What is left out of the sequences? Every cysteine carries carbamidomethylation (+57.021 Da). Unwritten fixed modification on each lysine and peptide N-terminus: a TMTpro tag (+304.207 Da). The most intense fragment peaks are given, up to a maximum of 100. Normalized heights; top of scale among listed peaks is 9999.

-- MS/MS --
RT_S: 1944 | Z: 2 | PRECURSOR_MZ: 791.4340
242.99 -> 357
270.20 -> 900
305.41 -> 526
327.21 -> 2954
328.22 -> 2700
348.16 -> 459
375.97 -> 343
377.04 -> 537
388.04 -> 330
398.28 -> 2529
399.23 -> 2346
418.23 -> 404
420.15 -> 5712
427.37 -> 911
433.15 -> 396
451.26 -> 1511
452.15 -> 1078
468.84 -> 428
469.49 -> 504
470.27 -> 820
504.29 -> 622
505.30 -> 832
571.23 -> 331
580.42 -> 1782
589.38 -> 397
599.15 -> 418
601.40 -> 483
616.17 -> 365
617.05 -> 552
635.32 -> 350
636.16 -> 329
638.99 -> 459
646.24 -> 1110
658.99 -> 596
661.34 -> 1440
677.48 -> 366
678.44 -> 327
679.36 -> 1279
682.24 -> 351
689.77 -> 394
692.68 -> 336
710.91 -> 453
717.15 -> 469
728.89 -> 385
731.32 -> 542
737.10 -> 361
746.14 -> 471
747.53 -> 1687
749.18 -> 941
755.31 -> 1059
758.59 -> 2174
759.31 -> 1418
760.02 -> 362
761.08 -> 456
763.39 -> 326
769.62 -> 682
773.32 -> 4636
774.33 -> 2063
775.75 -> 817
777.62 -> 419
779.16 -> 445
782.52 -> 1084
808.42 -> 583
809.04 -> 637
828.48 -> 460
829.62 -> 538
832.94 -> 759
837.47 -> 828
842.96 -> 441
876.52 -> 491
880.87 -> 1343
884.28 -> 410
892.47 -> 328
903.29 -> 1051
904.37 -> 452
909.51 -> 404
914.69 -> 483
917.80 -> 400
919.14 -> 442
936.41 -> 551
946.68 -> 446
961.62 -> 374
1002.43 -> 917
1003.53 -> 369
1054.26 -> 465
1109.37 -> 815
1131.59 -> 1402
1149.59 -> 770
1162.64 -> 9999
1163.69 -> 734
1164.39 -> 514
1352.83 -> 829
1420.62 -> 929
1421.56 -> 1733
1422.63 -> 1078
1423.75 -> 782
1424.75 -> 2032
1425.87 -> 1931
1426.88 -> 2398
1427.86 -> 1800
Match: DPEQEVEK (0.99)
Modified residues: only the fixed ones
Theoretical neutral mass: 1580.8543 Da
Intensity explained: 30%
Bonds covered: 6 of 7
Protein: Serrate RNA effector molecule homolog (Srrt, Q99MR6)
Organism: Mus musculus
Measured neutral mass: 1580.853 Da
Order taken from the database: P2-E3
Peak labels:
420.15	b1
433.15	y1-H2O
451.26	y1
468.84	y5++
580.42	y2
646.24	b3
661.34	y3-H2O
679.36	y3
782.52	precursor-H2O++
808.42	y4
903.29	b5
904.37	b5 M+1
936.41	y5
1002.43	b6
1003.53	b6 M+1
1131.59	b7
1162.64	y7
1163.69	y7 M+1

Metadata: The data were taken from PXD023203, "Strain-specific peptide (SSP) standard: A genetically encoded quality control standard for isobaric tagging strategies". Origin (species): Mus musculus. Recorded for this sample: material: liver; mixed channels: liver from 8 mouse strains (129S1/SvImJ, A/J, C57BL/6J, CAST/EiJ, NOD/ShiLtJ, NZO/HlLtJ, PWK/PhJ, WSB/EiJ). Enzyme: trypsin. The instrument in this experiment was Orbitrap Eclipse; ions were fragmented by CID. The fragment scans are low resolution (about ±0.5 m/z).